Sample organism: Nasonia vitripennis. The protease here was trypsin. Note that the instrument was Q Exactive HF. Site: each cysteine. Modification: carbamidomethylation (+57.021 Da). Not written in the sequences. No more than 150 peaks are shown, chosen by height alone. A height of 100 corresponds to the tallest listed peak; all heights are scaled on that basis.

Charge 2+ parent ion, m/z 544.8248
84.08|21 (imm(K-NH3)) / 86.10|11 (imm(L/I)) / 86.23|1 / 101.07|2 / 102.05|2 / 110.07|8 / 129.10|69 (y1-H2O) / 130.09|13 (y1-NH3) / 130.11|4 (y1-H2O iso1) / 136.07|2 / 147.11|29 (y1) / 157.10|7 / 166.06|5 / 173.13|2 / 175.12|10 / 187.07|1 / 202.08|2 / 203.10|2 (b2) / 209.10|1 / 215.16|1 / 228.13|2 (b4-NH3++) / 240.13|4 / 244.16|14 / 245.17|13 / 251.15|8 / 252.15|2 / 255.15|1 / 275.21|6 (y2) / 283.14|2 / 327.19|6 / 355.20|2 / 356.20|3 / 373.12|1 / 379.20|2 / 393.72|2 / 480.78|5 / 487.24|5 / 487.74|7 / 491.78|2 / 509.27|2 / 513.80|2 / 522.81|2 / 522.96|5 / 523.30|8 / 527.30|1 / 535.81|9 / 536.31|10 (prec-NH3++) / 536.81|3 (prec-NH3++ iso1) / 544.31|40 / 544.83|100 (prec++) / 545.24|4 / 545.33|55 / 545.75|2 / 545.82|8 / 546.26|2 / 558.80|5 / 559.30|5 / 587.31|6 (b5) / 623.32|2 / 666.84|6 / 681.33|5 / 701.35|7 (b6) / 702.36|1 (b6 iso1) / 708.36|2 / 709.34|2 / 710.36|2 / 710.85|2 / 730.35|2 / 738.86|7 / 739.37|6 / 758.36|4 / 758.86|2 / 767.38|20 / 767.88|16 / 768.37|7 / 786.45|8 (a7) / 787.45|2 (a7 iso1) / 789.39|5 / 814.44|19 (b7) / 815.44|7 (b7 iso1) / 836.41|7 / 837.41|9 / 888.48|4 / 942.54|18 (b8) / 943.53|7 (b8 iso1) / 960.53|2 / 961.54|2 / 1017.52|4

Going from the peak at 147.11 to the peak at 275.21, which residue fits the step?
A gap of 128.10 fits lysine (K), residue mass 128.09.

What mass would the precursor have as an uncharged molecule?
Applying (m/z − 1.00728) × 2 yields 1087.635 Da.

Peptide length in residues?
Residues: 9.

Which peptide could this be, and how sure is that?
TTLRDNLKK [98%]

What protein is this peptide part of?
Aspartate aminotransferase (A0A7M7QNV9), residues 450 to 458 (other genes whose proteins hold it: 2).